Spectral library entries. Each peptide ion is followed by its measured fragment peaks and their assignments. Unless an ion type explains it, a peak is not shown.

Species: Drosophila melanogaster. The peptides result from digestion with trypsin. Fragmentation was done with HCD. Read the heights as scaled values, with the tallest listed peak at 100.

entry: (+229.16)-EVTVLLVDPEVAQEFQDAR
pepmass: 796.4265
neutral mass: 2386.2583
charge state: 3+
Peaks
102.055, 7% "imm E"
120.081, 22% "imm F"
158.093, 17% "y_1-NH3"
175.119, 42% "y_1"
185.092, 7% "internal DP-CO"
199.108, 27% "internal PE-CO"
200.103, 12% "internal AQ"
201.123, 9% "internal VT"
213.087, 10% "internal DP"
227.103, 64% "internal PE"
229.130, 7% "y_2-NH3"
230.170, 30% "cleaved tag"
246.156, 78% "y_2"
326.171, 14% "internal PEV"
329.145, 8% "internal AQE"
331.218, 9% "a_1"
342.129, 14% "internal DPE"
359.213, 32% "b_1"
430.286, 8% "a_2"
458.281, 32% "b_2"
531.334, 7% "a_3"
541.319, 21% "b_3-H2O"
559.329, 82% "b_3"
630.403, 16% "a_4"
636.310, 13% "y_5"
640.387, 22% "b_4-H2O"
658.398, 100% "b_4"
765.352, 7% "y_6"
771.481, 67% "b_5"
884.567, 13% "b_6"
964.449, 21% "y_8"
1063.518, 9% "y_9"
1098.664, 8% "b_8"
1289.614, 17% "y_11"
Confidence in the match: almost certain

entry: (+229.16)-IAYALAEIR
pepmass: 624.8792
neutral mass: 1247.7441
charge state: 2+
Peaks
112.087, 8% "imm R-NH3"
136.076, 21% "imm Y"
157.134, 8% "internal AL-CO"
158.093, 13% "y_1-NH3"
175.119, 58% "y_1"
185.129, 12% "internal AL"
207.113, 10% "internal AY-CO"
230.170, 100% "cleaved tag"
235.107, 26% "internal AY"
256.165, 8% "internal ALA"
271.176, 17% "y_2-NH3"
288.203, 57% "y_2"
306.145, 28% "internal AYA"
315.259, 27% "a_1"
343.254, 35% "b_1"
414.291, 39% "b_2"
577.355, 41% "b_3"
648.392, 51% "b_4"
761.475, 20% "b_5"
906.503, 9% "y_8"
Confidence in the match: almost certain